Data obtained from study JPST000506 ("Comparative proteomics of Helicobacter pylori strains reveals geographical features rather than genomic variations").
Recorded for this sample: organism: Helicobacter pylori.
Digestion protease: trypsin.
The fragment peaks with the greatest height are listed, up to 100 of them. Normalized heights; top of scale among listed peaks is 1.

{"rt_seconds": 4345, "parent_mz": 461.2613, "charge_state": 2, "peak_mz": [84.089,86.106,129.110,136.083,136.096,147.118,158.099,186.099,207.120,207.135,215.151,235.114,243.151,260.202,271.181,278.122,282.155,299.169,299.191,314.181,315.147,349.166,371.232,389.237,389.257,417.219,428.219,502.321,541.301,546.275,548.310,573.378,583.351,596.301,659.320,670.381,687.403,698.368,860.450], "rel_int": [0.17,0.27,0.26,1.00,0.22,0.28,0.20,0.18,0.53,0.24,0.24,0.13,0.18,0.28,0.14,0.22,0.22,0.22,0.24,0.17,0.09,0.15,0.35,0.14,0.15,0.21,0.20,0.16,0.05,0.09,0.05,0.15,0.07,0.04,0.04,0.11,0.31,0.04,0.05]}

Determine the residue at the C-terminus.
That is lysine (K).

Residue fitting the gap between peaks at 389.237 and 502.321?
Subtraction gives 113.084, which matches the residue mass of leucine or isoleucine (L/I) (113.084).

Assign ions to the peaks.
260.202: y(2) +LK; 389.237: y(3) +E; 502.321: y(4) +I; 687.403: y(6) +NA; 371.232: y(3)-H2O; 243.151: y(4)-NH3^2; 670.381: y(6)-NH3; 417.219: y(7)-NH3^2; 299.169: internal-NAI

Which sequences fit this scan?
AYNAIELK, probability 98%